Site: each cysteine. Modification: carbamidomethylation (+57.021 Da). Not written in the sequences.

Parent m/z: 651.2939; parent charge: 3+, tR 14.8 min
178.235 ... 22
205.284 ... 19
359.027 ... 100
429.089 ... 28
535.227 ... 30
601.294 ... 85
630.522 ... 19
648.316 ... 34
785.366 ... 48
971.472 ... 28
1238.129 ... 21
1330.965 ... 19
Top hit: DSAHNAQEQSVHIEACR
Match probability: 90%
Modifications: only the fixed ones; Bonds covered: 4 of 16; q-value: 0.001; Protein match: RNB domain-containing protein (ASPBRDRAFT_53918, A0A1L9UQA1); Position in protein: 1107-1123; Protein's organism: Aspergillus brasiliensis; Residues whose order the peaks leave open: D1-Q9, S10-V11, E14-R17
What each peak is:
y4 535.227
y5 648.316
y6 785.366
y8 971.472

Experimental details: The origin of the sample is Aspergillus brasiliensis CBS 101740. Experimental condition: strain: CBS 101740; material: conidia; treatment: untreated control; dose: 0 J/cm2. Cleavage enzyme: trypsin. Source instrument: Q Exactive HF.